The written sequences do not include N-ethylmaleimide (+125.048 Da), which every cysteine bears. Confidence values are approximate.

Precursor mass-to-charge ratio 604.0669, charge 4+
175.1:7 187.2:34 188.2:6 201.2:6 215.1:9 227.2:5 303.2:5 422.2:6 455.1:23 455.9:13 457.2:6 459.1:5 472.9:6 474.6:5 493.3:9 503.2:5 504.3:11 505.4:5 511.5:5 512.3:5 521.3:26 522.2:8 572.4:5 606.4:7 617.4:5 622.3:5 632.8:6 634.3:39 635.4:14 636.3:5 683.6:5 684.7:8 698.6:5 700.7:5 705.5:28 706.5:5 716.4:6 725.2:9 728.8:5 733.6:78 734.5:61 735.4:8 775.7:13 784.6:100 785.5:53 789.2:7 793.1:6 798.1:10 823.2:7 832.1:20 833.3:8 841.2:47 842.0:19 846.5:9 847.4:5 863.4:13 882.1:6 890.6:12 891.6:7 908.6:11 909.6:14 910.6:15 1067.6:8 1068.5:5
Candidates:
1) KGDVVIVLTGWRPGSGFTNTMR with a sodium ion in place of a proton (+21.982 Da) (unlocalised) (90%)
Peaks accounted for:
175.1 7 y1
187.2 34 ?
188.2 6 ?
201.2 6 ?
215.1 9 ?
227.2 5 ?
303.2 5 ?
422.2 6 b4
455.1 23 ?
455.9 13 ?
457.2 6 y8^2
459.1 5 ?
472.9 6 ?
474.6 5 ?
493.3 9 a5
503.2 5 ?
504.3 11 b5-NH3 or y4-NH3
505.4 5 ?
511.5 5 ?
512.3 5 ?
521.3 26 y4 or b5
522.2 8 ?
572.4 5 ?
606.4 7 a6
617.4 5 b6-NH3
622.3 5 y5
632.8 6 ?
634.3 39 b6
635.4 14 b6 13C
636.3 5 ?
683.6 5 ?
684.7 8 ?
698.6 5 ?
700.7 5 ?
705.5 28 y12^2
706.5 5 ?
716.4 6 b7-NH3
725.2 9 ?
728.8 5 ?
733.6 78 y13^2
734.5 61 ?
735.4 8 ?
775.7 13 ?
784.6 100 y14^2
785.5 53 ?
789.2 7 ?
793.1 6 ?
798.1 10 ?
823.2 7 b16^2
832.1 20 y15-H2O^2
833.3 8 ?
841.2 47 y15^2
842.0 19 ?
846.5 9 b8
847.4 5 b8 13C
863.4 13 ?
882.1 6 ?
890.6 12 y16^2
891.6 7 ?
908.6 11 ?
909.6 14 ?
910.6 15 ?
1067.6 8 y10
1068.5 5 y10 13C

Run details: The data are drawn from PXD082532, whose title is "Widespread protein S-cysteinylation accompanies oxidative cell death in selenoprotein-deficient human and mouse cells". Organisms in this study: Homo sapiens and Mus musculus. The study asks whether disrupting selenocysteine metabolism upstream of GPX4 drives oxidative cell death, measuring protein S-cysteinylation. PSTK-knockout human HT-1080 cells and Txnrd1-knockout mouse Pfa1 cells were treated with or without buthionine sulfoximine to deplete glutathione, in the presence of liproxstatin-1, and cysteinylated, NEM-capped and unmodified cysteines were quantified in the same run. Recorded for this sample: extract: in-gel tryptic digest. The proteins were cleaved with trypsin. For these measurements the instrument was Orbitrap Fusion Lumos and fragmentation was done by HCD. Fragment m/z values are accurate only to about 0.5.